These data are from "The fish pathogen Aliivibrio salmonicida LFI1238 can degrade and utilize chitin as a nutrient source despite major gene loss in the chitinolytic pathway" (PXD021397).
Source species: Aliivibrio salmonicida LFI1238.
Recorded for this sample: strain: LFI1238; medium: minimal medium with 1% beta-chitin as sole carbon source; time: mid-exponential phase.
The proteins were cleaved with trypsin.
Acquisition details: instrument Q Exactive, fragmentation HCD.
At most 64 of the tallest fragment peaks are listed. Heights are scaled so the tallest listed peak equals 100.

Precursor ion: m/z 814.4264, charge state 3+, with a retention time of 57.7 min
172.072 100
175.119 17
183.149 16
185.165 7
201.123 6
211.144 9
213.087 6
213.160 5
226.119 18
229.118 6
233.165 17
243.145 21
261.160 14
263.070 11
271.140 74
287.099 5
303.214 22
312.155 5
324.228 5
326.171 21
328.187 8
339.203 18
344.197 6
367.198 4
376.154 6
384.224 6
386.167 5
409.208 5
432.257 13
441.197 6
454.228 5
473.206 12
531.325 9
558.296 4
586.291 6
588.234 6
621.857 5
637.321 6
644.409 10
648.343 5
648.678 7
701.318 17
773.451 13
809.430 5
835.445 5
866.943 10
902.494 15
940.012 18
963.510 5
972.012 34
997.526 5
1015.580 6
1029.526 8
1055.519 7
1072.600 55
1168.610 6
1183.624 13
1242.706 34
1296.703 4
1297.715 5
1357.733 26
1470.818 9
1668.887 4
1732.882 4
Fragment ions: 175.119 = y1+ +R; 303.214 = y2+ +K; 432.257 = y3+ +E; 531.325 = y4+ +V; 644.409 = y5+ +L; 773.451 = y6+ +E; 902.494 = y7+ +E; 1015.580 = y8+ +L; 1072.600 = y9+ +G; 1242.706 = y11+ +GI; 621.857 = y11++; 1357.733 = y12+ +D; 1470.818 = y13+ +I; 809.430 = y14++ +M[+15.9949]; 1732.882 = y15+ +D; 866.943 = y15++; 972.012 = y17++ +PI; 1029.526 = y18++ +D; 172.072 = b2+ +GN; 271.140 = b3+ +V; 384.224 = b4+ +L; 1668.887 = y15-CH4SO+; 940.012 = y17-CH4SO++; 997.526 = y18-CH4SO++; 1183.624 = y21-H2O++; 367.198 = b4-NH3+; 243.145 = a3+; 183.149 = internal PI-CO; 185.165 = internal VL-CO; 201.123 = internal LD-CO; 211.144 = internal PI; 213.087 = internal DP; 213.160 = internal VL; 229.118 = internal LD; 263.070 = internal DM[+15.9949]; 326.171 = internal LDP; 328.187 = internal VLD; 376.154 = internal IDM[+15.9949]; 441.197 = internal DPID; 473.206 = internal PIDM[+15.9949]; 586.291 = internal PIDM[+15.9949]I; 701.318 = internal PIDM[+15.9949]ID
Peptide: GNVLDPIDM[+15.9949]IDGIGLEELVEKR - high
Mods: oxidation on M9
Matched intensity: 81%
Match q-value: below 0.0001
Source protein: Valine--tRNA ligase (valS, B6EMT0)
Protein positions: 560-581
Taxon: Aliivibrio salmonicida